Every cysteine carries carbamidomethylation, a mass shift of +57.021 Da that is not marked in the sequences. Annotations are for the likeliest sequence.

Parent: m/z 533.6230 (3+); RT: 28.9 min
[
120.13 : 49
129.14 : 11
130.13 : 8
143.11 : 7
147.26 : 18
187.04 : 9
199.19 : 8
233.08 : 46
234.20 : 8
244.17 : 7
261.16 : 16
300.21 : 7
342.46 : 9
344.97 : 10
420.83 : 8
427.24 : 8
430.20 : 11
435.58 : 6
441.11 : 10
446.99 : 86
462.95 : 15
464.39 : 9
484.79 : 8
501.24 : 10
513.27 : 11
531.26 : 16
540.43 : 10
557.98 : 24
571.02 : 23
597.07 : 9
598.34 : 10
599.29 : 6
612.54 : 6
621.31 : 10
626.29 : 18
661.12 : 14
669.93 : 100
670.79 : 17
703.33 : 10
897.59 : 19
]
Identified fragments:
147.26,y1
703.33,y6
420.83,y7^2+
897.59,y8
300.21,y8^3+
513.27,y9^2+
571.02,y10^2+
621.31,y11^2+
669.93,y12^2+
446.99,y12^3+
484.79,y13^3+
261.16,b2
129.14,y1-H2O
612.54,y11-H2O^2+
244.17,b2-NH3
233.08,a2
120.13,immonium F
Top candidate: FLPTDKGHNVETIK (near certain)
Mods: none | Theoretical neutral mass: 1597.8464 Da | Explained intensity: 63% | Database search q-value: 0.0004 | Residues the ladder does not order: N9-I13

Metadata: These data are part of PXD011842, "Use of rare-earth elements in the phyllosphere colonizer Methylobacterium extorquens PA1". Organism: Methylorubrum extorquens PA1. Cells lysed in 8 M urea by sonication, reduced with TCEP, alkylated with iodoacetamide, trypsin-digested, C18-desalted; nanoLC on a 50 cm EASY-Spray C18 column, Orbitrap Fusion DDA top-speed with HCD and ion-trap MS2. Sample conditions: strain: PA1; material: bacterial cells. Proteins were subjected to digestion with trypsin. The instrument was Orbitrap Fusion, and the fragmentation method was HCD. Fragment m/z values are accurate only to about 0.5.